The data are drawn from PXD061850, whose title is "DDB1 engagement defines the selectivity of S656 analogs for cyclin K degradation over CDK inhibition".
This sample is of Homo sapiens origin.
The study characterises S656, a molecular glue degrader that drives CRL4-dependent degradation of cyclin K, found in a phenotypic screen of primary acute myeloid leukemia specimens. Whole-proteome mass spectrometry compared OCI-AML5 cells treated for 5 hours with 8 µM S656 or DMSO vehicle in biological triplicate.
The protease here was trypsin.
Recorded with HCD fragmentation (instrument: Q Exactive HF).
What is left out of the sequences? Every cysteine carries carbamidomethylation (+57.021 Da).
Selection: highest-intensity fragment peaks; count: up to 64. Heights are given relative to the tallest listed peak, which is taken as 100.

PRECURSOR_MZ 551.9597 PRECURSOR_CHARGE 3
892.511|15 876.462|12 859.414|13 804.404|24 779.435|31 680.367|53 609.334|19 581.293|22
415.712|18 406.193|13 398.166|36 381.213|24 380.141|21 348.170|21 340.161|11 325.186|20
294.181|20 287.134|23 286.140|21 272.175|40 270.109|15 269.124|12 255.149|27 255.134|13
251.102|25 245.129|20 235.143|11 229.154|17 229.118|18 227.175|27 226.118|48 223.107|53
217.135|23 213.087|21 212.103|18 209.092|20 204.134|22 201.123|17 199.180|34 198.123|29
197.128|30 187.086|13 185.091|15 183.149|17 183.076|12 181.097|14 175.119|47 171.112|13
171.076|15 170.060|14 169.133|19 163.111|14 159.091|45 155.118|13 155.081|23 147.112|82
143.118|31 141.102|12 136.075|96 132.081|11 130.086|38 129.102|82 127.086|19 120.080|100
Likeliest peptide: (+26.02)-AQNKPFYVVAESFK, 0.85; another sequence or form, 0.15
PTMs: an acetaldehyde adduct on the N-terminus
Calculated mass: 1652.8562 Da
Backbone bonds with an ion: 8 of 13
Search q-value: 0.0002
Species: Homo sapiens
Measured neutral mass: 1652.857 Da
Order not shown by the fragments: A1-Q2, K4-Y7, A10-E11
Annotation: {"120.08": "F immonium", "129.10": "y1-H2O", "130.09": "y1-NH3", "136.08": "Y immonium", "147.11": "y1", "198.12": "a2", "209.09": "b2-NH3", "226.12": "b2", "294.18": "y2", "340.16": "b3", "381.21": "y3", "581.29": "y5", "680.37": "y6", "779.44": "y7"}